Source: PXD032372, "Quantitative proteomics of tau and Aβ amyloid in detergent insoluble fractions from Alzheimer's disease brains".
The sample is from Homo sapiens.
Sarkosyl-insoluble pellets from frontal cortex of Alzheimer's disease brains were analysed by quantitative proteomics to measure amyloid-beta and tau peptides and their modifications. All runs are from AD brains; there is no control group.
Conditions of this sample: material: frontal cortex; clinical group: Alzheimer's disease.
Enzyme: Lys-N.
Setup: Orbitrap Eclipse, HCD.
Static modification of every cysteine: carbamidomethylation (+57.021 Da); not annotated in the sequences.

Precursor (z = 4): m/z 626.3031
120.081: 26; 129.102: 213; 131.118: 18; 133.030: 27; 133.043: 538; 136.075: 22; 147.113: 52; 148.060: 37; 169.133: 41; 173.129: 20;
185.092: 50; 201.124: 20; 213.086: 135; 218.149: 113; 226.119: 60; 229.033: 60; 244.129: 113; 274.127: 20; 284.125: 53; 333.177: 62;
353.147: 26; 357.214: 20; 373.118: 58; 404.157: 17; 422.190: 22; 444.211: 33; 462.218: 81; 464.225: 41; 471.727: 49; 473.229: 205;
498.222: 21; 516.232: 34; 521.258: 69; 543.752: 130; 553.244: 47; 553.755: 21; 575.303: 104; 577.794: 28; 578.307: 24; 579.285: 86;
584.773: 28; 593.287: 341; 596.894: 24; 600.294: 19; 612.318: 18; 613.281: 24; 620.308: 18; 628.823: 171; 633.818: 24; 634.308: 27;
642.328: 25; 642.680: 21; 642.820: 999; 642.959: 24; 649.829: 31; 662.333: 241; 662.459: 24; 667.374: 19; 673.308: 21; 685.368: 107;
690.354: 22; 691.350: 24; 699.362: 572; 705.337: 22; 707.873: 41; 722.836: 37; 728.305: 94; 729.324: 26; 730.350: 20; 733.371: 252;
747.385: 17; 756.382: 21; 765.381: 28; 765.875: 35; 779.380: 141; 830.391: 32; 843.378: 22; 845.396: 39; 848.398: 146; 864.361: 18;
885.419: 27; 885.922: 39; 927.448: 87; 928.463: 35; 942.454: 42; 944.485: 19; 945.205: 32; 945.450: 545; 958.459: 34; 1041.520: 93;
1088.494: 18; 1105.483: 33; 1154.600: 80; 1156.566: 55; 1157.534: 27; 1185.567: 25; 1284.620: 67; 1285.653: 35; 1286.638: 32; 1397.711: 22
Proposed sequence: KDPVQCSRDVVICPDASLEDAK
Posterior probability: 0.99
Modified residues: only the fixed ones
Elemental formula: C103H172N30O38S2
Calculated mass: 2501.1890 Da
Cleavages seen: 14 of 21
Measured neutral mass: 2501.183 Da
Order taken from the database: K1-D2, P3-D9
Assignments: 147.113 y1 | 218.149 y2 | 333.177 y3 | 462.218 y4 | 575.303 y5 | 662.333 y6 | 733.371 y7 | 848.398 y8 | 945.450 y9 | 473.229 y9(2+) | 1105.483 y10 | 553.244 y10(2+) | 244.129 b2 | 543.752 b9(2+) | 1185.567 b10 | 593.287 b10(2+) | 642.820 b11(2+) | 1397.711 b12 | 699.362 b12(2+) | 779.380 b13(2+) | 885.419 b15(2+) | 129.102 y1-18 | 201.124 y2-17 | 444.211 y4-18 | 830.391 y8-18 | 927.448 y9-18 | 464.225 y9-18(2+) | 226.119 b2-18 | 584.773 b10-17(2+) | 633.818 b11-18(2+) | 634.308 b11-17(2+) | 690.354 b12-18(2+) | 185.092 internal DP-28 | 213.086 internal DP | 284.125 internal PDA | 373.118 internal CPD | 613.281 internal PDASLE | 133.043 immonium C(cam) | 885.922 b15(2+) M+1